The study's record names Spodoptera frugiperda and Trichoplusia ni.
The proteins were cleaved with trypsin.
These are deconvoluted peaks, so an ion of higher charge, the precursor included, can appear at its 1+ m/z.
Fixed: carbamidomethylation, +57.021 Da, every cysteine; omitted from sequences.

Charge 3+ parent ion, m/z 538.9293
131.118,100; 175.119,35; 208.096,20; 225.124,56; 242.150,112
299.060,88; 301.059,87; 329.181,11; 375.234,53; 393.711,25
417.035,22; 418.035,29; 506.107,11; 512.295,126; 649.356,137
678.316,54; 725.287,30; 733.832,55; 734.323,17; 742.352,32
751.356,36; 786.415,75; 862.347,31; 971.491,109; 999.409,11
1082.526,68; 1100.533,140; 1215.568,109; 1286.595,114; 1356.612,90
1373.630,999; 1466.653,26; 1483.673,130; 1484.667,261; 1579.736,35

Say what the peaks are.
y1 175.119 | b2-NH3 225.124 | b2 242.150 | b3 329.181 | y3 375.234 | y6++ 393.711 | y4 512.295 | y5 649.356 | y12-H2O++ 678.316 | y13-H2O++ 742.352 | y13++ 751.356 | y6 786.415 | y8 971.491 | y9-H2O 1082.526 | y9 1100.533 | y10 1215.568 | y11 1286.595 | y12-NH3 1356.612 | y12 1373.630 | y13-H2O 1483.673 | y13-NH3 1484.667

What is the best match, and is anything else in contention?
LQSADEGQHHHSLR [99%]

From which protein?
Nuclear inhibitor of protein phosphatase 1 (LOC113494160, A0A7E5VIJ1, Trichoplusia ni), residues 245 to 258.

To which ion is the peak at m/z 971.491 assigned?
The peak at m/z 971.491 comes from y8, that is, the last 8 residues (GQHHHSLR), charge 1+.

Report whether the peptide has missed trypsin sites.
No, none.